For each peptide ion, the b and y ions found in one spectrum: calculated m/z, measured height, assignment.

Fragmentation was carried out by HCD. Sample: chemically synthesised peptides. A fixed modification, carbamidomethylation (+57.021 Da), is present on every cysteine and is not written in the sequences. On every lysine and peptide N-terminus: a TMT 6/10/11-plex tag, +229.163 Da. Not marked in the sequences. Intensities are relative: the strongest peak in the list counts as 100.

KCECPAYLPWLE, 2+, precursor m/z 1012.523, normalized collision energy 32
261.145 4 y2
447.224 5 y3
544.277 36 y4
587.428 4 b1
602.815 49 b6 2+
657.361 5 y5
684.346 100 b7 2+
740.888 89 b8 2+
747.459 1 b2
789.415 6 b9 2+
876.501 4 b3
882.454 6 b10 2+
938.996 2 b11 2+
1036.532 5 b4
1204.622 6 b6
1367.685 17 b7
1480.769 17 b8

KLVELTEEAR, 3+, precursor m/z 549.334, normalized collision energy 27
175.119 19 y1
246.156 100 y2
294.218 11 b1 2+
350.760 23 b2 2+
375.199 13 y3
400.294 25 b3 2+
464.815 22 b4 2+
521.357 14 b5 2+
571.881 17 b6 2+
605.289 7 y5
636.402 34 b7 2+
700.924 88 b8 2+
718.373 10 y6
736.442 14 b9 2+
847.416 12 y7
946.484 5 y8
1059.568 4 y9

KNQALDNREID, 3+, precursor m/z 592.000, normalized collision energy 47
134.045 13 y1
247.129 9 y2
294.218 20 b1 2+
351.239 40 b2 2+
415.268 100 b3 2+
450.787 73 b4 2+
507.329 23 b5 2+
532.273 11 y4
564.843 68 b6 2+
587.428 7 b1
621.864 29 b7 2+
646.315 90 y5
701.471 5 b2
761.342 7 y6
829.530 5 b3
874.427 5 y7
900.567 4 b4
945.464 7 y8
1073.522 2 y9
1128.678 2 b6
1187.565 6 y10
1242.721 3 b7

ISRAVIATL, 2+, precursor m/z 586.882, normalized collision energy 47
132.102 68 y1
233.150 95 y2
329.216 77 b4 2+
343.254 100 b1
372.242 9 y7 2+
378.750 91 b5 2+
430.286 45 b2
435.292 73 b6 2+
470.811 36 b7 2+
521.335 9 b8 2+
586.387 50 b3
657.424 27 b4
743.477 5 y7
756.493 41 b5
830.509 27 y8
869.577 18 b6
940.614 9 b7